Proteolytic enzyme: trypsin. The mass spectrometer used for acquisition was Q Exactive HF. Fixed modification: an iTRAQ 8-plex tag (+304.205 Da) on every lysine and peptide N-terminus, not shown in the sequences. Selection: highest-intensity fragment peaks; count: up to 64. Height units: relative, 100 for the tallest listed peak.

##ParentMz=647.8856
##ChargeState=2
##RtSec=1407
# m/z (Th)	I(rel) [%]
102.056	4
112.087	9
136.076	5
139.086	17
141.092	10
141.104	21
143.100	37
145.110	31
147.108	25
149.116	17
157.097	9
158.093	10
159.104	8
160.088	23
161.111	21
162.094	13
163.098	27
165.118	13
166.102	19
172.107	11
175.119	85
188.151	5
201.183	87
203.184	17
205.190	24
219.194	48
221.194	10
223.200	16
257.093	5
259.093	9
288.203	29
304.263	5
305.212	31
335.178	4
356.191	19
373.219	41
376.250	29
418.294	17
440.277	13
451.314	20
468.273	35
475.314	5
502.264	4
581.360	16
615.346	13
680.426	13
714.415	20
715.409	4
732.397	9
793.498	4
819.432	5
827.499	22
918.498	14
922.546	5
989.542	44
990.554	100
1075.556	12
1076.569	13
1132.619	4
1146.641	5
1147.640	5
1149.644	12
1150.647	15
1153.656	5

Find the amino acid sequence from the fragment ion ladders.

With m/z 647.8856 and charge 2+, the precursor has a neutral mass of 1293.757 Da.

The y ladder begins at 19.018 (water plus a proton) and is read from the C-terminus:
y1 175.119: +156.101 = R
y3 373.219: +198.100 = a gap that could be P + T
y4 502.264: +129.045 = E
y5 615.346: +113.082 = L/I
y6 714.415: +99.069 = V
y7 827.499: +113.084 = L/I
From the last y ion to the whole peptide (MH+): 467.26 = Y with the terminal +304.21

The b-ion series, read from the N-terminus, with a start of 1.007 (one proton):
b1 468.273: +467.266 = Y with the terminal +304.21
b2 581.360: +113.087 = L/I
b3 680.426: +99.066 = V

Reading, N- to C-terminus: YLVLE<gap 198.100>R (unresolved stretches are given as masses). Mass does not tell L from I, so L stands for either.

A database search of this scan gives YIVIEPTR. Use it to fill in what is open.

- PT: calculated 198.100, observed 198.100
Peptide mass: 1293.760 Da (calculated).

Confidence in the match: secure
Annotation: imm E 102.06; imm R-NH3 112.09; imm Y 136.08; y1-NH3 158.09; y1 175.12; intact tag 305.21; y3-NH3 356.19; y3 373.22; a1 440.28; b1 468.27; y4 502.26; b2 581.36; y5 615.35; b3 680.43; y6 714.42; y7 827.50